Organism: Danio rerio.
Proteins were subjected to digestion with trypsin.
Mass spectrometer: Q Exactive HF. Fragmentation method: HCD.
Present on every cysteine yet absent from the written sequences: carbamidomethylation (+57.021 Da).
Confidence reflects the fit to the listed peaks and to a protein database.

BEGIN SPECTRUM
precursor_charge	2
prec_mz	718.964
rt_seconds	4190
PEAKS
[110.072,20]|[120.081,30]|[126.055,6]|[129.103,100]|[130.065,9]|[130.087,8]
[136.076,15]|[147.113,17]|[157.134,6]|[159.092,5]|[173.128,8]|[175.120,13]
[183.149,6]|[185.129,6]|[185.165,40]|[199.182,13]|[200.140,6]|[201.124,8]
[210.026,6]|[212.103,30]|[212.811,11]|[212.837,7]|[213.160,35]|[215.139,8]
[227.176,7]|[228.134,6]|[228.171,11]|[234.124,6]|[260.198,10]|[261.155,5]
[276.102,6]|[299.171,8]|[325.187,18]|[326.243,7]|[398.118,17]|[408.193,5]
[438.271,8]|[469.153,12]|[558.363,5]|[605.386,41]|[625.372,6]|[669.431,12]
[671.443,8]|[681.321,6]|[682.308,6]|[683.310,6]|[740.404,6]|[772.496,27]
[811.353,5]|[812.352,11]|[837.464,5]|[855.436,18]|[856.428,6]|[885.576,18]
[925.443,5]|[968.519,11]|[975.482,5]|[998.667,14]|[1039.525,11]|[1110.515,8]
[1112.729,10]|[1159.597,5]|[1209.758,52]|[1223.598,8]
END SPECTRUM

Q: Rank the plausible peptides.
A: VKPNLLTLNAILK
Est. probability: 99%

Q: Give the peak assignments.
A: 129.103 [y1-18] | 1209.758 [y11] | 605.386 [y11^2] | 772.496 [y7] | 325.187 [int(PNL)] | 885.576 [y8] | 147.113 [y1] | 998.667 [y9] | 669.431 [y12^2] | 228.171 [b2] | 260.198 [y2] | 438.271 [int(PNLL)] | 671.443 [y6] | 130.087 [y1-17] | 299.171 [int(LNA)] | 558.363 [y5]

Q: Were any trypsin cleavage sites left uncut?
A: It has none.